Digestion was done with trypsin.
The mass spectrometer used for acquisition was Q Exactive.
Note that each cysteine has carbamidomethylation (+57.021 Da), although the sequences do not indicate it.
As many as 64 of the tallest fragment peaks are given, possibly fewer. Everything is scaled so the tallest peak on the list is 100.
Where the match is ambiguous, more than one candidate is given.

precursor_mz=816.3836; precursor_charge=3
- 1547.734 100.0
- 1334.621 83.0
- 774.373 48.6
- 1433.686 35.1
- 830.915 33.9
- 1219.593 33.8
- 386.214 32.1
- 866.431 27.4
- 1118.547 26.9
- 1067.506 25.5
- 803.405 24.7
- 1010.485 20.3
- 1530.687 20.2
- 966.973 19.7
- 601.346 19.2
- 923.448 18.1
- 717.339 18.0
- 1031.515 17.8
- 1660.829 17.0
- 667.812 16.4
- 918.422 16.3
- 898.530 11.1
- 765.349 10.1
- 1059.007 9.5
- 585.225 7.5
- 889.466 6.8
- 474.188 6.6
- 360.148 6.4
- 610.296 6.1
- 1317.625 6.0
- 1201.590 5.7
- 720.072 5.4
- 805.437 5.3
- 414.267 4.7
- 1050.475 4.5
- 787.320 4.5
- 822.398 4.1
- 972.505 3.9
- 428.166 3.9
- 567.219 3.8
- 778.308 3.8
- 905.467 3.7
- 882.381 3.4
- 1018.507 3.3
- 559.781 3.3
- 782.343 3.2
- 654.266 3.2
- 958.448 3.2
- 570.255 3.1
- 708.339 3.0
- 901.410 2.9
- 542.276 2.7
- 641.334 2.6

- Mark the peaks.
  386.214: y3
601.346: y5
803.405: y7
918.422: y8
1031.515: y9
1118.547: y10
559.781: y10²⁺
1219.593: y11
610.296: y11²⁺
1334.621: y12
667.812: y12²⁺
1433.686: y13
717.339: y13²⁺
1547.734: y14
774.373: y14²⁺
1660.829: y15
830.915: y15²⁺
866.431: y16²⁺
923.448: y17²⁺
966.973: y18²⁺
1010.485: y19²⁺
1067.506: y20²⁺
787.320: b8
901.410: y8-NH3
1201.590: y11-H2O
708.339: y13-H2O²⁺
1530.687: y14-NH3
822.398: y15-NH3²⁺
958.448: y18-NH3²⁺
1059.007: y20-NH3²⁺
585.225: b6-NH3
882.381: b9-H2O

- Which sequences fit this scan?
  [Acetyl]-AAENSSNAINVDTSLDSDSKPNR
Estimated probability: 0.99

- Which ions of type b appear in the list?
  b8.